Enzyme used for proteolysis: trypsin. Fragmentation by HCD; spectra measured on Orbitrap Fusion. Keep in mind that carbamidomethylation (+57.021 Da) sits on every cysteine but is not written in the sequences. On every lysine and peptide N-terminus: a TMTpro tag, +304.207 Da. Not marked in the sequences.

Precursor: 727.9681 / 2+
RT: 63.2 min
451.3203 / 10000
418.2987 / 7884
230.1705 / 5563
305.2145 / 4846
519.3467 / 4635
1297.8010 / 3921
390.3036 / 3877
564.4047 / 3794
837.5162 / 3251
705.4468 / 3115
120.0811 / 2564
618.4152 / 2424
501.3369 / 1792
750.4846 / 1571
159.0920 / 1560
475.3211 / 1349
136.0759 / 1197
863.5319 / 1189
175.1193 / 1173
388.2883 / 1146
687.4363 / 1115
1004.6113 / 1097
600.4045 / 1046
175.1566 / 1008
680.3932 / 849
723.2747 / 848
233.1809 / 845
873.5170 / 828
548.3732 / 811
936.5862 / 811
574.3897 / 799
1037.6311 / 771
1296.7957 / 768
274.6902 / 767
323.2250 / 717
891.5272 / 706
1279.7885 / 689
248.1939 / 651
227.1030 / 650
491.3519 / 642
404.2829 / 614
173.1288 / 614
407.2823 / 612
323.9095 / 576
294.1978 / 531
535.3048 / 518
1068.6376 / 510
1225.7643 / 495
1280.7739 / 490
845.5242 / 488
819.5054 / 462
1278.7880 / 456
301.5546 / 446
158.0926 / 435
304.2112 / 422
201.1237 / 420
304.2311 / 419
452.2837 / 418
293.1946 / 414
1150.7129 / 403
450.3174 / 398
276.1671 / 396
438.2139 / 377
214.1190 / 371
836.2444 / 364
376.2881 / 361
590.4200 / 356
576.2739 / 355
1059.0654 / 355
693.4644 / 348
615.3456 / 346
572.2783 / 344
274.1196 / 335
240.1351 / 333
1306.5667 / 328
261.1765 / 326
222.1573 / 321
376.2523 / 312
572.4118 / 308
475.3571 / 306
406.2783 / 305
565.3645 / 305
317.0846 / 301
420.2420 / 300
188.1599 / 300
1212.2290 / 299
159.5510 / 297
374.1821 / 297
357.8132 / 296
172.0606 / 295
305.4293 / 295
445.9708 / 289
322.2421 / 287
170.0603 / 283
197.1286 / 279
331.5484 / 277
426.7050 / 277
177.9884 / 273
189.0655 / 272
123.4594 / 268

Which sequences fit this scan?
LTVSWLK (90%) / ITVSWLK (10%)
I/L variants: identical fragment masses.

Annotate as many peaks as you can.
m/z 451.3203: y1
m/z 564.4047: y2
m/z 750.4846: y3
m/z 837.5162: y4
m/z 936.5862: y5
m/z 1037.6311: y6
m/z 418.2987: b1
m/z 519.3467: b2
m/z 618.4152: b3
m/z 705.4468: b4
m/z 891.5272: b5
m/z 1004.6113: b6
m/z 819.5054: y4-H2O
m/z 501.3369: b2-H2O
m/z 600.4045: b3-H2O
m/z 687.4363: b4-H2O
m/z 873.5170: b5-H2O
m/z 390.3036: a1
m/z 491.3519: a2
m/z 590.4200: a3
m/z 863.5319: a5
m/z 173.1288: internal TV-CO
m/z 201.1237: internal TV
m/z 274.1196: internal SW
m/z 159.0920: immonium W
m/z 305.2145: tag ion